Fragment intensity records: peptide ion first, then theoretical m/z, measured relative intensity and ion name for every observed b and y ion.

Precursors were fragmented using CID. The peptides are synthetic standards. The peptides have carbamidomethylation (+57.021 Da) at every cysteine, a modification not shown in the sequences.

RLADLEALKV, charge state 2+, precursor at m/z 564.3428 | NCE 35
246.181 14 y2
359.265 4 y3
385.214 4 b7++
430.302 7 y4
441.756 1 b8++
456.257 25 b4
505.803 2 b9++
672.429 15 y6
698.383 17 b6
769.420 32 b7
882.504 100 b8
1010.599 3 b9

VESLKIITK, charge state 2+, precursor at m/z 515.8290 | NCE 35
147.113 2 y1
229.118 28 b2
248.160 12 y2
301.715 2 y5++
316.150 10 b3
358.257 2 y6++
361.245 8 y3
401.773 96 y7++
429.234 4 b4
442.776 5 b8++
466.295 30 y8++
474.329 17 y4
557.329 4 b5
602.424 27 y5
670.413 8 b6
715.508 13 y6
783.497 14 b7
802.540 100 y7
884.545 15 b8
931.582 7 y8

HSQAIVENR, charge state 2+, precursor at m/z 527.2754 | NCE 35
225.098 29 b2
289.162 54 y2
353.157 8 b3
415.230 8 y7++
418.204 17 y3
424.194 21 b4
458.746 8 y8++
517.273 92 y4
537.278 12 b5
630.357 33 y5
636.346 17 b6
701.394 58 y6
765.389 38 b7
829.453 100 y7
879.432 4 b8
916.485 62 y8

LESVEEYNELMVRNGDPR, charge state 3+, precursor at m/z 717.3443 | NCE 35
243.134 4 b2
272.172 45 y2
330.166 1 b3
429.234 2 b4
444.220 2 y4
529.282 1 y9++
558.263 2 y5
593.803 1 y10++
650.825 5 y11++
687.320 2 b6
732.357 3 y12++
796.885 11 b13++
850.383 1 b7
853.906 2 b14++
861.399 25 y14++
882.417 3 b15++
910.933 3 y15++
939.931 100 b16++
944.473 1 y8
954.449 51 y16++
1018.971 2 y17++
1093.468 1 b9
1206.552 3 b10
1337.593 2 b11
1436.661 4 b12

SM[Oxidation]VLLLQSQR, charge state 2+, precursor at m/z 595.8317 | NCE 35
175.119 3 y1
235.075 24 b2
303.178 13 y2
316.180 3 y5++
334.143 43 b3
372.722 1 y6++
390.210 62 y3
429.264 9 y7++
447.227 36 b4
478.798 3 y8++
518.268 75 y4
552.316 2 y9++
560.311 56 b5
631.352 100 y5
673.395 48 b6
744.436 80 y6
801.454 33 b7
857.520 56 y7
888.486 10 b8
956.589 46 y8
1016.544 8 b9

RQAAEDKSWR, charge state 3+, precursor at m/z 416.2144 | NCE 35
175.119 5 y1
214.124 2 b4++
224.619 1 y3++
285.167 5 b2
288.666 25 y4++
336.159 3 b6++
346.180 96 y5++
356.204 12 b3
361.198 13 y2
400.206 4 b7++
410.701 100 y6++
427.241 21 b4
443.723 3 b8++
446.220 3 y7++
448.230 66 y3
536.762 8 b9++
545.767 6 y9++
556.284 72 b5
576.325 9 y4
671.311 28 b6
691.352 6 y5
799.406 1 b7
820.395 1 y6